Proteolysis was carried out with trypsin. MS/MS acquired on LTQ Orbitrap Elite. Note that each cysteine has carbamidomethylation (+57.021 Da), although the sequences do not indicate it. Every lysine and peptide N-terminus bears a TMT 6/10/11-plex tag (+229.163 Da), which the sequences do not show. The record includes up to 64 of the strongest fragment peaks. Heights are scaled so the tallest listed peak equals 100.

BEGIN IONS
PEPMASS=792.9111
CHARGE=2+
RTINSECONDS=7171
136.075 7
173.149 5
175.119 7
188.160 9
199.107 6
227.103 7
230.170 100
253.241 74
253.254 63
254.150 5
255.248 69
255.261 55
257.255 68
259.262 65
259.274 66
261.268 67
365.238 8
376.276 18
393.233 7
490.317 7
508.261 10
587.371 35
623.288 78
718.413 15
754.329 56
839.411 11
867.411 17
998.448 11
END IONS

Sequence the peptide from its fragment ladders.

At charge 2+, a precursor m/z of 792.9111 gives a neutral mass of 1583.808 Da.

y series, read from the C-terminus, beginning at water plus a proton (19.018):
y1 376.276: +357.258 = K(+229.16)
y2 490.317: +114.041 = N
y3 587.371: +97.054 = P
y4 718.413: +131.042 = M
The whole peptide (MH+) lies 866.40 above the last y ion, matching residues not identified by this step

b-ion series, N-terminus onward, starting at 1.007 (a proton):
b1 393.233: +392.226 = Y with the terminal +229.16
b2 508.261: +115.028 = D
b3 623.288: +115.027 = D
b4 754.329: +131.041 = M
b5 867.411: +113.082 = L/I
b6 998.448: +131.037 = M
What remains between the final b ion and the whole peptide (MH+, less water)? 568.36 = residues not identified by this step

The matching peptide is YDDMIMPNK; 1583.809 Da is its calculated mass. The mass differences alone cannot distinguish L from I.

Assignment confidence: confident
Interpreted peaks: 136.075 immonium Y | 230.170 tag ion | 365.238 a1 | 376.276 y1 | 393.233 b1 | 490.317 y2 | 508.261 b2 | 587.371 y3 | 623.288 b3 | 718.413 y4 | 754.329 b4 | 839.411 a5 | 867.411 b5 | 998.448 b6